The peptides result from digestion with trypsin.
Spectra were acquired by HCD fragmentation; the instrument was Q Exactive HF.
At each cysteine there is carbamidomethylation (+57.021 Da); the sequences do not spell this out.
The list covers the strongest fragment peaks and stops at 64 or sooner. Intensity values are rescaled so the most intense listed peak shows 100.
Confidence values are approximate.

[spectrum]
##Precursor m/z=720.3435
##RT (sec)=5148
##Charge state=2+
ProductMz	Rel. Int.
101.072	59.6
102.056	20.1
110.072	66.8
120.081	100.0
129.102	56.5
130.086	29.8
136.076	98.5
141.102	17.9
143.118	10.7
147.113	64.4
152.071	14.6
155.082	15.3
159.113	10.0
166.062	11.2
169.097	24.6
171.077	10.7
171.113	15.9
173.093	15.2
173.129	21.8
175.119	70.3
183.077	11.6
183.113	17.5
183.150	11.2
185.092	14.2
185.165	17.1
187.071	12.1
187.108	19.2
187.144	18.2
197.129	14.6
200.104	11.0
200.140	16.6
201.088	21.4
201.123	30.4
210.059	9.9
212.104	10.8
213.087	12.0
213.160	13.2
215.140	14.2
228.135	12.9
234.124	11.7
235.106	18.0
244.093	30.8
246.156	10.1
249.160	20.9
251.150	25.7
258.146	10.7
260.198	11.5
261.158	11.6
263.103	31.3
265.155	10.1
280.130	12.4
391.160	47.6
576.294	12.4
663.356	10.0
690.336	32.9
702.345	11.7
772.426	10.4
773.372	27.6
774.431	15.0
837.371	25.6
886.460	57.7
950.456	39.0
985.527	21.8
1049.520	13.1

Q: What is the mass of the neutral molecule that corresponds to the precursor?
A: Computed: 1438.672 Da. Method: (m/z − 1.00728) × 2.

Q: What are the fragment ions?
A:
- imm. F, 120.081
- y1, 175.119
- imm. Q, 101.072
- y8-CH4SO, 886.460
- b3, 391.160
- y8, 950.456
- y6, 690.336
- b2, 263.103
- y7-CH4SO, 773.372
- y7, 837.371
- y9-CH4SO, 985.527
- a2, 235.106
- y9, 1049.520
- y5, 576.294
- y2, 246.156

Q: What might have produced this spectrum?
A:
- FDQVLM(ox)NCGLAR - confident, 99%

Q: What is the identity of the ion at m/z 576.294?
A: The annotation at m/z 576.294 is y5, which stands for the last 5 residues (CGLAR), charge 1+.

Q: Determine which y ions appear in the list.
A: y1, y2, y5, y6, y7, y8 and y9.